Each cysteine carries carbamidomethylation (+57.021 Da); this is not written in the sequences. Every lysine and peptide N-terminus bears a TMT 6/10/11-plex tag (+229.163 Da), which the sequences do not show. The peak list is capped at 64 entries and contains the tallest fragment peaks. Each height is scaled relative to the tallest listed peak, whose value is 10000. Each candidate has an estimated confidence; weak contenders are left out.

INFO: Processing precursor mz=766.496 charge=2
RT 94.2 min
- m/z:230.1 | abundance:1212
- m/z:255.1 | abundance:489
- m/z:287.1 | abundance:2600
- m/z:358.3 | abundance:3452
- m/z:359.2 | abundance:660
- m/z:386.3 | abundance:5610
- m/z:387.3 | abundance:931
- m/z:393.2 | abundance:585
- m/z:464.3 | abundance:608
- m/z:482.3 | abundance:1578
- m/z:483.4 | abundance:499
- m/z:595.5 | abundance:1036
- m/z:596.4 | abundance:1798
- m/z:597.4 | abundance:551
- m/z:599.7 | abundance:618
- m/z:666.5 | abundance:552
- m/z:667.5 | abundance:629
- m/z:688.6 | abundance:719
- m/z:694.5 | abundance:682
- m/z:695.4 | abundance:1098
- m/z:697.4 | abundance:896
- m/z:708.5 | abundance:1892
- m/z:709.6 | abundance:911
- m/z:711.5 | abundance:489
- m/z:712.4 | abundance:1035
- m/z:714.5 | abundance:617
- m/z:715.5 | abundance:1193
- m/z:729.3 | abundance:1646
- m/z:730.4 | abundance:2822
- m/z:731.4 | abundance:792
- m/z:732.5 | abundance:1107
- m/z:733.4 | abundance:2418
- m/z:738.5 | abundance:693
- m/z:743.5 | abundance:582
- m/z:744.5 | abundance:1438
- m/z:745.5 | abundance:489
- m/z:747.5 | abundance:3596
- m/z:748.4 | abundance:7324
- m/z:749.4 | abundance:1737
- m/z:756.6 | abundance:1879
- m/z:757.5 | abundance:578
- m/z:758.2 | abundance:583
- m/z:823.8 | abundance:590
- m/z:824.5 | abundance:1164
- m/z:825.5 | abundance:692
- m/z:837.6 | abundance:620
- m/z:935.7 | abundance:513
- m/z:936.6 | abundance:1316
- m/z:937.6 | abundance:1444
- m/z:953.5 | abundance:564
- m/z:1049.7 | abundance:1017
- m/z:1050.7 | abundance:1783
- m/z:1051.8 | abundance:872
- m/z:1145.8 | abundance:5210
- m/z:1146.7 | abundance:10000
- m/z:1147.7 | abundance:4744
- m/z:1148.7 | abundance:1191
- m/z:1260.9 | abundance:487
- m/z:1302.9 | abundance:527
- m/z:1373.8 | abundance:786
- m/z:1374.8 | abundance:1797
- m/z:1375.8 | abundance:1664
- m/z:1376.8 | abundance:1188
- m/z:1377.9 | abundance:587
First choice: GVPIVQ[Deamidated]LLPIPR [0.99]
Calculated monoisotopic mass: 1530.9700 Da | Share of listed intensity explained: 43% | Protein: DNA gyrase subunit A (gyrA, Q31RN3) | Precursor neutral mass: 1530.977 Da
Peak annotations: y2-NH3 = 255.1, b1 = 287.1, a2 = 358.3, b2 = 386.3, b2 13C = 387.3, y4-H2O = 464.3, y4 = 482.3, y5 = 595.5, b4 = 596.4, b4 13C = 597.4, a5 = 667.5, b5 = 695.4, y6 = 708.5, y6 13C = 709.6, b6 = 824.5, b6 13C = 825.5, y7 = 837.6, y8 = 936.6, b7 = 937.6, y9 = 1049.7, b8 = 1050.7, b8 13C = 1051.8, y10 = 1146.7, b10 = 1260.9

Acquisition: Sample species: Synechococcus elongatus PCC 7942 = FACHB-805. The study asks how the circadian clock controls glycogen metabolism in the cyanobacterium Synechococcus elongatus PCC 7942, focusing on rhythmic condensation of glycogen synthase GlgA. Cells collected at dawn and dusk were separated into insoluble pellet and soluble supernatant fractions, and their proteomes were compared by TMT-labelled quantitative proteomics. The sample: strain: PCC 7942; time: dusk; extract: soluble supernatant fraction. The sample was digested using trypsin. Acquired on Orbitrap Fusion Lumos with CID. Fragment m/z values are accurate only to about 0.5.